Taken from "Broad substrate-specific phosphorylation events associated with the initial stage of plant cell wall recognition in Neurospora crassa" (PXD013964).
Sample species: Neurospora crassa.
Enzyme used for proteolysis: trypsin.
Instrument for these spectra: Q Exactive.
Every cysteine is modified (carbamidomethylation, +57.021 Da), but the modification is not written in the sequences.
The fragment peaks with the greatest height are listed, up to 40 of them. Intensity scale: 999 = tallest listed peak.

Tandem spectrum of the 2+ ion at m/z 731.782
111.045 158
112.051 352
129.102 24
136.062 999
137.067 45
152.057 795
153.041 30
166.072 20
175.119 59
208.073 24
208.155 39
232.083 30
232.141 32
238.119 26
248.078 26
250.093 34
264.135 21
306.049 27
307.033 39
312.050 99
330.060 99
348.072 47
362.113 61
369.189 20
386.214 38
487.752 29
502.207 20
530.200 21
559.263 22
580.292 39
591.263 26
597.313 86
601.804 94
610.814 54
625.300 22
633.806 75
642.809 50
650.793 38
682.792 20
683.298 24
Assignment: IDRS[+79.9663]M[+15.9949]S[+79.9663]PNPNR [90%]
Formula: C51H89N19O25P2S
Intensity explained: 8%
Backbone bonds with an ion: 3 of 10
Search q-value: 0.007
Protein match: Altered inheritance of mitochondria protein 21 (NCU04757, Q7S696)
Location: 35-45
Species: Neurospora crassa
Precursor neutral mass: 1461.549 Da
Matched peaks: 175.119 y1, 369.189 y3-NH3, 386.214 y3, 580.292 y5-NH3, 597.313 y5, 682.792 precursor-H3PO4^2+, 683.298 precursor-H3PO4^2+ 13C